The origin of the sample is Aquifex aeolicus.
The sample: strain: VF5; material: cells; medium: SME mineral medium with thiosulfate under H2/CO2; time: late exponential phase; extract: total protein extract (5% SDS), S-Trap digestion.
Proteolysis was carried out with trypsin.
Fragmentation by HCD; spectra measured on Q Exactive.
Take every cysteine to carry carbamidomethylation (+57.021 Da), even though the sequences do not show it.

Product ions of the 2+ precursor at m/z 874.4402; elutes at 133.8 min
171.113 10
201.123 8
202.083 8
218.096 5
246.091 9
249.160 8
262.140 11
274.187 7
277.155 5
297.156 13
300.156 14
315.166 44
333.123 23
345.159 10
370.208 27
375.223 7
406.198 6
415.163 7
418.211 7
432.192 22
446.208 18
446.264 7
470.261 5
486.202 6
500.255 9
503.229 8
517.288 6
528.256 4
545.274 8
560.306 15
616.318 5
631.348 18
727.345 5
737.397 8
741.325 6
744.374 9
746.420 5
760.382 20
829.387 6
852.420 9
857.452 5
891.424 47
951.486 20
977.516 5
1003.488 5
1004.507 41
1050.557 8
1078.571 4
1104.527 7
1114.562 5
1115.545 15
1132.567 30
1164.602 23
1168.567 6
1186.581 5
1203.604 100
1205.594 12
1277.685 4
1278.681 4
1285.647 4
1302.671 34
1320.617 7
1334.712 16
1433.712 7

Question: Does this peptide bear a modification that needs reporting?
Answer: Modifications to report: none.

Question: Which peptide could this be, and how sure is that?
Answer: ISNMVAQLMEANALDK (confidence 99%)

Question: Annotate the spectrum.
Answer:
internal VA 171.113
b2 201.123
internal SN 202.083
internal NM-28 218.096
internal NM 246.091
y2 262.140
b3-18 297.156
internal ALD 300.156
b3 315.166
internal SNM 333.123
internal NMV 345.159
internal ANAL 370.208
y3 375.223
a4 418.211
internal SNMV 432.192
b4 446.208
y4 446.264
b5 545.274
y5 560.306
b6 616.318
b7-17 727.345
b7 744.374
y7 760.382
b8 857.452
y8 891.424
y9 1004.507
y10-18 1114.562
y10-17 1115.545
y10 1132.567
y11-17 1186.581
y11 1203.604
y12-17 1285.647
y12 1302.671
y13 1433.712